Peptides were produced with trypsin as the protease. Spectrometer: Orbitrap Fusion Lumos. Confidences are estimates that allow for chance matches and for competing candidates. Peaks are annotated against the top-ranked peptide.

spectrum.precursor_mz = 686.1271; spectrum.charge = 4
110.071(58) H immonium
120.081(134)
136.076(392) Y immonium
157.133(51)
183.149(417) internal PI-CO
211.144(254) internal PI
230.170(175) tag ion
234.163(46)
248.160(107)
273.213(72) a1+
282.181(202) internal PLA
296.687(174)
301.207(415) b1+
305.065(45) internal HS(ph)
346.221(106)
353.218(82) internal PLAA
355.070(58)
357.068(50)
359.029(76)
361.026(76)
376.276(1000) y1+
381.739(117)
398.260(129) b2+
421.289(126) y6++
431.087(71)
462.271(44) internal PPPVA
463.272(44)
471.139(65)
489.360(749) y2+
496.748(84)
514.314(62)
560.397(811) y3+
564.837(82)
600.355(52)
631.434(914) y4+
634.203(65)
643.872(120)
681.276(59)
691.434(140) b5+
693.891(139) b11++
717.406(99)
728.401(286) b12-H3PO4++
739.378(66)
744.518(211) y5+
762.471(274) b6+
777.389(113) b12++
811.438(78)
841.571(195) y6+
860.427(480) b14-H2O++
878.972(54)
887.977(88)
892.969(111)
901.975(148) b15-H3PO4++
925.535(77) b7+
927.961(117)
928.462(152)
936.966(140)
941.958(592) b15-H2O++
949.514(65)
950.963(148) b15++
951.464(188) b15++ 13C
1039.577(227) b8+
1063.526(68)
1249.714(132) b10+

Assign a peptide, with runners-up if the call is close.
(tmt)-APPPVAYNPIHS(ph)PSYPLAAIK(tmt)
Posterior probability: 95%
Runners-up: nothing close